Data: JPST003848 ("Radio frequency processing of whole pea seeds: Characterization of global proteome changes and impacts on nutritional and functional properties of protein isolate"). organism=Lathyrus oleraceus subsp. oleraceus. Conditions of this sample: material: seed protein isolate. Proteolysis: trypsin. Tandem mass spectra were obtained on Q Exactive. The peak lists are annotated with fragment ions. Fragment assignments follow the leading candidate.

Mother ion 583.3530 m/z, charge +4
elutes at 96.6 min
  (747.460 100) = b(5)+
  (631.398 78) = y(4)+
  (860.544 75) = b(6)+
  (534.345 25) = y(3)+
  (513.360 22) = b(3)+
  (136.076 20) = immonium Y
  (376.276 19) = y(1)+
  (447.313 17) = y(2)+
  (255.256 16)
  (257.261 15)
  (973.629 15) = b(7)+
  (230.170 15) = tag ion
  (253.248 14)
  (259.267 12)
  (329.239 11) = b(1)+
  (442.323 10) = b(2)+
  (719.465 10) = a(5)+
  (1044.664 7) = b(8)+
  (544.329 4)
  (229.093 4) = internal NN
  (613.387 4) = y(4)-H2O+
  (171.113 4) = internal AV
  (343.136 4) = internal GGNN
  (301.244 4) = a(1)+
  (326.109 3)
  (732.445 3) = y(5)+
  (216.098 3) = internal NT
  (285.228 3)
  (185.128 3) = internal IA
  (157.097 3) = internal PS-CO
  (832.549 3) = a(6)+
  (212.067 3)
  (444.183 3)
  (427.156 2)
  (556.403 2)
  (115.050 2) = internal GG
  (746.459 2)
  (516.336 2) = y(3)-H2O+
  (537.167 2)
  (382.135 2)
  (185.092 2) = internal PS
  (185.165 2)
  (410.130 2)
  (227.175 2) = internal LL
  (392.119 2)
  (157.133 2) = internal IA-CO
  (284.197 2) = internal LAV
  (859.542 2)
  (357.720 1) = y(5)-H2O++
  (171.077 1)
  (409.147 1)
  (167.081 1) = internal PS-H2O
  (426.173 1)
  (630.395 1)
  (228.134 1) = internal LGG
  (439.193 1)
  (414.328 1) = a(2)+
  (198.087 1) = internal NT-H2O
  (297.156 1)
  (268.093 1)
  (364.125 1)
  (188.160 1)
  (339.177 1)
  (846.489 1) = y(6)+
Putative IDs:
1. [TMT6plex]-VIAAYLLAVLGGNNTPSAK[TMT6plex] (confidence 0.99)
Mods: a TMT 6/10/11-plex tag on the N-terminus and a TMT 6/10/11-plex tag on K19
Chemical formula: C101[13C]8H182N24[15N]2O29
Calculated mass: 2329.3775 Da
Error: +2.3 ppm
Intensity explained: 82%
Bonds covered: 13 of 18
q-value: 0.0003
Precursor neutral mass: 2329.383 Da